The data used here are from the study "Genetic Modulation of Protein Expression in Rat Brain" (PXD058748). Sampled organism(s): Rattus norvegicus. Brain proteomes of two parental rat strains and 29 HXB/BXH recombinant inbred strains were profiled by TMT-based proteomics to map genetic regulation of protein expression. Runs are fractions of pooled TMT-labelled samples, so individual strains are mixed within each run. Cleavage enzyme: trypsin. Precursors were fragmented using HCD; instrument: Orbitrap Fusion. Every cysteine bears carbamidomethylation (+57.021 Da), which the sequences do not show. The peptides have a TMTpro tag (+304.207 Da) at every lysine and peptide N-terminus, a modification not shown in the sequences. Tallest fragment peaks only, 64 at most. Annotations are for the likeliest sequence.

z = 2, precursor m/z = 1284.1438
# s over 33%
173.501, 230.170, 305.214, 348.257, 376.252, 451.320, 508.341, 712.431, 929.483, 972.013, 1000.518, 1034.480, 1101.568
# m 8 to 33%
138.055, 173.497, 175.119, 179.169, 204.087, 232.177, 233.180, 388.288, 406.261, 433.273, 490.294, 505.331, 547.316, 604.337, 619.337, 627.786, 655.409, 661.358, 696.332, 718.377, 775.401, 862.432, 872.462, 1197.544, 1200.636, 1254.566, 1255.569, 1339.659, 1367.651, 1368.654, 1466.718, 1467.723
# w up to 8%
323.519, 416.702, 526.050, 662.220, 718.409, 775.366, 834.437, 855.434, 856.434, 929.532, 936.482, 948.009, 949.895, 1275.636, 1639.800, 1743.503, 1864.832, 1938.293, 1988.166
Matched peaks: 451.320 -> y1 +K; 508.341 -> y2 +G; 655.409 -> y3 +F; 712.431 -> y4 +G; 872.462 -> y5 +C; 929.483 -> y6 +G; 1000.518 -> y7 +A; 1101.568 -> y8 +T; 1200.636 -> y9 +V; 376.252 -> b1 +A; 433.273 -> b2 +G; 490.294 -> b3 +G; 547.316 -> b4 +G; 604.337 -> b5 +G; 661.358 -> b6 +G; 718.377 -> b7 +G; 775.401 -> b8 +G; 862.432 -> b9 +S; 1034.480 -> b11 +GD; 1197.544 -> b12 +Y; 1254.566 -> b13 +G; 1367.651 -> b14 +L; 1466.718 -> b15 +V; 855.434 -> y5-NH3; 348.257 -> a1; 834.437 -> a9; 1339.659 -> a14; 1275.636 -> p-NH3++; 305.214 -> whole tag; 1255.569 -> b13 M+1; 1368.654 -> b14 M+1
Sequences that fit:
1) AGGGGGGGSGDYGLVTAGCGFGK: 0.99
Molecular formula: C97[13C]14H173N27[15N]4O36S
Calculated mass: 2566.2731 Da
Error: -0.0 ppm
Matched intensity: 67%
Bonds covered: 21 of 22
Protein match: Protein phosphatase (Pptc7, A6J1A7)